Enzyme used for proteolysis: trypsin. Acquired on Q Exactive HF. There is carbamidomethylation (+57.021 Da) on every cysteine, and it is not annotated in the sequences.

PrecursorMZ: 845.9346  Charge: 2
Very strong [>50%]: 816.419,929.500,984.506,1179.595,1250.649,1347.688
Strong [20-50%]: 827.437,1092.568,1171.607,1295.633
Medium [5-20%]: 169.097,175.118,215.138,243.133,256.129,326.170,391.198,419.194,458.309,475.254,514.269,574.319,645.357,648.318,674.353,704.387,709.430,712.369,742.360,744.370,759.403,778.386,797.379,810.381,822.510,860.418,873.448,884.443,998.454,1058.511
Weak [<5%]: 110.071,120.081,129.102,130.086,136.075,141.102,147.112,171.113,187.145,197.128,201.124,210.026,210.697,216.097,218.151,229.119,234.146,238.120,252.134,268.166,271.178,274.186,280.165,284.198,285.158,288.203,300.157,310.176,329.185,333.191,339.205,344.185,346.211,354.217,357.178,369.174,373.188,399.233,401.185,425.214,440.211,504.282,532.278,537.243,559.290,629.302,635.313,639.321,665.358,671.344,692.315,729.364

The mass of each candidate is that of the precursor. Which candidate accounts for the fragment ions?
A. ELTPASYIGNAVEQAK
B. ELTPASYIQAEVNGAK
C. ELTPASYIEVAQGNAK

Candidate A, ELTPASYIGNAVEQAK.

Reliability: near certain
Matched peaks:
m/z 147.112: y1
m/z 218.151: y2
m/z 346.211: y3
m/z 475.254: y4
m/z 574.319: y5
m/z 645.357: y6
m/z 759.403: y7
m/z 816.419: y8
m/z 929.500: y9
m/z 1092.568: y10
m/z 1179.595: y11
m/z 1250.649: y12
m/z 1347.688: y13
m/z 674.353: y13++
m/z 243.133: b2
m/z 344.185: b3
m/z 129.102: y1-H2O
m/z 130.086: y1-NH3
m/z 201.124: y2-NH3
m/z 329.185: y3-NH3
m/z 742.360: y7-NH3
m/z 326.170: b3-H2O
m/z 744.370: b7-H2O
m/z 215.138: a2
m/z 141.102: int(PA-CO)
m/z 169.097: int(PA)
m/z 171.113: int(IG)
m/z 229.119: int(VE)
m/z 238.120: int(PAS-H2O)
m/z 256.129: int(PAS)
m/z 285.158: int(IGN)
m/z 300.157: int(AVE)
m/z 357.178: int(VEQ)
m/z 419.194: int(PASY)
m/z 532.278: int(PASYI)
m/z 136.075: imm(Y)